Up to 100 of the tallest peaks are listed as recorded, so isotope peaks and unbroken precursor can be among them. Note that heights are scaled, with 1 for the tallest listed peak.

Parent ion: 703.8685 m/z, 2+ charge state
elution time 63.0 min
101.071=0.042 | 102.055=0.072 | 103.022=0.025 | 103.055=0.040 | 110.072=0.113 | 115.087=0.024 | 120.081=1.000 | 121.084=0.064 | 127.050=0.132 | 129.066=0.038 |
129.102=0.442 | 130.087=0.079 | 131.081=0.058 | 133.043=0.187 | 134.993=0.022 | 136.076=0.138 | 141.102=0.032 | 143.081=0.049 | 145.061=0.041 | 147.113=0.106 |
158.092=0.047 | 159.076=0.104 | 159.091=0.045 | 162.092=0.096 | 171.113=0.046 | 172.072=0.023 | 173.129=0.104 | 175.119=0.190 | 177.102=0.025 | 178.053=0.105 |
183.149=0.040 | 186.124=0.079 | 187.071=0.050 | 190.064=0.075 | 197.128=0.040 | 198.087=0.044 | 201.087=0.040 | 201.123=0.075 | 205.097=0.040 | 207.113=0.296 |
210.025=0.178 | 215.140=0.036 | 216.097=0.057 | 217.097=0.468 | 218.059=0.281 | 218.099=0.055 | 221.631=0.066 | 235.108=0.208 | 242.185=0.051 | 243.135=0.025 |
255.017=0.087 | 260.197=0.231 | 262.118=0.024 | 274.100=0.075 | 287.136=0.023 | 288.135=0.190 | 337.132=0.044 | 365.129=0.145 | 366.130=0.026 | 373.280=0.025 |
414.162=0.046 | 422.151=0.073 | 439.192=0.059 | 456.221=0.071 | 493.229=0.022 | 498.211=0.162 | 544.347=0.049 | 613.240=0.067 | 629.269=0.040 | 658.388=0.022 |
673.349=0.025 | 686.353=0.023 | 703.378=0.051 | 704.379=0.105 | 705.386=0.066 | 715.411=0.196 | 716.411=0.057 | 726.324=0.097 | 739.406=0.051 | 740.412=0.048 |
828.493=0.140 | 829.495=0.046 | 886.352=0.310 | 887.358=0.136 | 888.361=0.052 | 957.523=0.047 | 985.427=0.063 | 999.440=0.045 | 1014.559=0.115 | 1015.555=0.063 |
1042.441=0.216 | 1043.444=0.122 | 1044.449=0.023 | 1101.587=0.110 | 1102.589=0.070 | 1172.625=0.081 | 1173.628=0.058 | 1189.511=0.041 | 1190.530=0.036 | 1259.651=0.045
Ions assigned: 260.197: y2 | 373.280: y3 | 544.347: y5 | 658.388: y6 | 715.411: y7 | 828.493: y8 | 1014.559: y10 | 1101.587: y11 | 1172.625: y12 | 1259.651: y13 | 235.108: b2 | 242.185: y2-18 | 217.097: b2-18 | 288.135: b3-18 | 207.113: a2 | 198.087: internal ASG-18 | 216.097: internal ASG | 102.055: imm E | 120.081: imm F | 121.084: imm F isotope | 218.099: b2-18 isotope | 716.411: y7 isotope | 829.495: y8 isotope | 1015.555: y10 isotope | 1102.589: y11 isotope | 1173.628: y12 isotope
Likeliest peptide: FSASGELGNGNIKL
Estimated probability: 99%
Next best: nothing close
Modified residues: none
Calculated monoisotopic mass: 1405.7201 Da
Precursor error: +1.6 ppm
Explained intensity: 39%
Order not fixed by the main ion series: G5-E6, G10-N11, K13-L14

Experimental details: Organism(s): Homo sapiens. The sample: material: colon tissue; method: LC-MS/MS, Q Exactive HF. Fragmentation | HCD.